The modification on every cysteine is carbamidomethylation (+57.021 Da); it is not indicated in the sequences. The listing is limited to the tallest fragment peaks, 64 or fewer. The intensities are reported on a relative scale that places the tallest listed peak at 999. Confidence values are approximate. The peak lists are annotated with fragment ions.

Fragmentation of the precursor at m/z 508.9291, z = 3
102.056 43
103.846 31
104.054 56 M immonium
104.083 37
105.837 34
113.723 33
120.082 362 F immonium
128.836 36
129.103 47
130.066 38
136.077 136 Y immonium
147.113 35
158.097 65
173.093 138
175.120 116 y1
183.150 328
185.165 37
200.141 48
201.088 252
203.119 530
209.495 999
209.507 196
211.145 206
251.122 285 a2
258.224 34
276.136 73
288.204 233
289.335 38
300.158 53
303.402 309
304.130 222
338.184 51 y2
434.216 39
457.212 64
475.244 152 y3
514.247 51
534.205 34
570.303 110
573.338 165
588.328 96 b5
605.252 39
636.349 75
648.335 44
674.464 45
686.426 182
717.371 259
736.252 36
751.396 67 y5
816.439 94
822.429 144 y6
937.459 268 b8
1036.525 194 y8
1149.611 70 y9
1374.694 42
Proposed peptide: FMPLVDAYLHYR, probability 99%
Modified residues: none; Calculated monoisotopic mass: 1523.7595 Da; Matched intensity: 27%; Cleavages seen: 9 of 11; Protein: Probable oligoribonuclease (CG10214, Q9VCI0); Species: Drosophila melanogaster

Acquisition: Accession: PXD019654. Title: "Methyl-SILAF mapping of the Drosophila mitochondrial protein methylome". Sample source (organism): Drosophila melanogaster. The proteins underwent trypsin digestion. Fragment ions were generated by HCD.